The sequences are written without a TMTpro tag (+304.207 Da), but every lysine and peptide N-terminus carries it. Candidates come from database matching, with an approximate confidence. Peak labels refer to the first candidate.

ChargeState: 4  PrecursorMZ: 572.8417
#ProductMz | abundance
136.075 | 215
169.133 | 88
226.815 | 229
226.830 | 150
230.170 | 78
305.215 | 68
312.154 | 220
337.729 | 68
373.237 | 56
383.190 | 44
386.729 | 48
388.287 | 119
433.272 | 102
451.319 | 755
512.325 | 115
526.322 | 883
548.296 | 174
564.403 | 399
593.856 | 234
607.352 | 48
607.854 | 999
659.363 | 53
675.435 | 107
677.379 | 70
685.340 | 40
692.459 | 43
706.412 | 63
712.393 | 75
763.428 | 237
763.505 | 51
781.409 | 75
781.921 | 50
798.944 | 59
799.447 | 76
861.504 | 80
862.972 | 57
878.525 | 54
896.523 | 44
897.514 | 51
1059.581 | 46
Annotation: y1 = 451.319 | y2 = 564.403 | y3 = 692.459 | y4 = 763.505 | y5 = 878.525 | b1 = 433.272 | b2 = 548.296 | b4++ = 526.322 | b5++ = 607.854 | b8++ = 763.428 | b9++ = 798.944 | b10++ = 862.972 | y3-NH3 = 675.435 | y5-NH3 = 861.504 | internal-PVD = 312.154 | internal-PVDA = 383.190 | imm Y = 136.075 | tag ion = 305.215 | b9++ isotope = 799.447
Putative peptide: QDAKYPVDAQLK
Confidence in the match: 99%
PTMs: only the fixed ones | Molecular formula: C85[13C]21H173N19[15N]6O29 | Error: +0.8 ppm | Bonds covered: 9 of 11 | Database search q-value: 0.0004 | Neutral mass: 2287.338 Da | Order not shown by the fragments: A3-K4, P6-V7

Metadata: Digestion was done with trypsin. Instrument: Orbitrap Fusion Lumos.